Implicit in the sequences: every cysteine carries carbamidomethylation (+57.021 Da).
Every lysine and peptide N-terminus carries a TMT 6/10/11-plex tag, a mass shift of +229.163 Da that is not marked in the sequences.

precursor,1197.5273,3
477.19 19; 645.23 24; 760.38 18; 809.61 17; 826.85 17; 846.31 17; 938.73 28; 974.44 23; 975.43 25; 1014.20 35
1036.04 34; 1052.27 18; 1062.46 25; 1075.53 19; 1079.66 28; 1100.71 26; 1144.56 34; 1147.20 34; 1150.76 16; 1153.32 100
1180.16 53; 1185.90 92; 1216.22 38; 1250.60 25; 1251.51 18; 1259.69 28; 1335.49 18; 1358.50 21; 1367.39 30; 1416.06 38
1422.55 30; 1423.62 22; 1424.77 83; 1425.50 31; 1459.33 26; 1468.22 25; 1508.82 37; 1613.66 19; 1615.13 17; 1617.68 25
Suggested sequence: VEECVQTSNNNISTQHSCLSSQDSVNTS[Phospho]R
How sure: tentative
Other candidates: VEECVQTSNNNISTQHSCLSSQDS[Phospho]VNTSR - doubtful; VEECVQTSNNNISTQHSCLSSQDSVNT[Phospho]SR - doubtful
The peaks do not settle the modification site.
Source protein: Cordon-bleu protein-like 1 (COBLL1, Q53SF7)
Protein positions: 627-655
Observed mass: 3589.560 Da
Labelled peaks (top candidate): 645.23 y(6)-H3PO4, 760.38 y(7)-H3PO4, 809.61 b(12) 2+, 846.31 b(5), 938.73 y(17)-H3PO4 2+, 974.44 b(6), 975.43 y(9)-H3PO4, 1036.04 b(16) 2+, 1052.27 y(19)-H3PO4 2+, 1062.46 y(10)-H3PO4, 1075.53 b(7), 1079.66 b(17) 2+, 1144.56 b(8)-H2O, 1150.76 b(18)-H2O 2+, 1216.22 b(19) 2+, 1250.60 b(20)-H2O 2+, 1259.69 b(20) 2+, 1335.49 y(12)-H3PO4, 1358.50 b(22)-H2O 2+ or b(22)-NH3 2+, 1367.39 b(22) 2+, 1422.55 y(13)-H3PO4 or y(25) 2+, 1424.77 b(23) 2+, 1459.33 b(24)-H2O 2+, 1468.22 b(24) 2+, 1508.82 b(25)-H2O 2+, 1617.68 b(12)

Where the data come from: Origin (species): Homo sapiens. For these measurements the instrument was Orbitrap Fusion. Low-resolution MS/MS; allow 0.5 m/z on fragment masses.